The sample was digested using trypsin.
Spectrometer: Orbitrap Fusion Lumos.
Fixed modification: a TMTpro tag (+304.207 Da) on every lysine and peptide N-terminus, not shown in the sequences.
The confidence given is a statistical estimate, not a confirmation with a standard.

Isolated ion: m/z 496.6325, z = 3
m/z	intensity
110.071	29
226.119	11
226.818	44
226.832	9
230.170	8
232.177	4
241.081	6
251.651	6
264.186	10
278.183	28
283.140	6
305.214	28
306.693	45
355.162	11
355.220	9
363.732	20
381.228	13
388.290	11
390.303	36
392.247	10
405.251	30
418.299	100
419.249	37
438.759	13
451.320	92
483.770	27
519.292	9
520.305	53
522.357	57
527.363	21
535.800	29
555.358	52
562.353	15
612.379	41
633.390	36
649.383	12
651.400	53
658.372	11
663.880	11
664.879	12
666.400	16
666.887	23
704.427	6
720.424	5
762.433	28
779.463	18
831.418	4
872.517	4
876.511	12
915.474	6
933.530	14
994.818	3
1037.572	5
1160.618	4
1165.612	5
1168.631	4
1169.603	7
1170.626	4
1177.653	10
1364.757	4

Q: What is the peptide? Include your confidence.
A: IHGPQEAK (99%)

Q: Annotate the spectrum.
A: b1 = 418.30 | y1 = 451.32 | y2 = 522.36 | y3 = 651.40 | b2 = 555.36 | b3 2+ = 306.69 | b3 = 612.38 | b5 2+ = 419.25 | a1 = 390.30 | y3-H2O = 633.39 | y7 2+ = 535.80 | imm. H = 110.07 | b2 2+ = 278.18 | y4-NH3 = 762.43 | tag ion = 305.21 | b6 2+ = 483.77 | a2 = 527.36 | y4 = 779.46 | y6 = 933.53 | y4-H2O 2+ = 381.23 | y5 2+ = 438.76 | y5 = 876.51 | internal PQ = 226.12 | internal PQE = 355.16 | b7 2+ = 519.29 | b4 2+ = 355.22 | internal GPQ = 283.14 | b7 = 1037.57

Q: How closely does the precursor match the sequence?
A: Compared with the calculated m/z (496.6324), the error amounts to +0.2 ppm.

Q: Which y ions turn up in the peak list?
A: y1, y2, y3, y4, y5, y6 and y7.

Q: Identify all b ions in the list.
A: b1, b2, b3, b4, b5, b6 and b7.

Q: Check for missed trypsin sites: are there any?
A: No missed sites.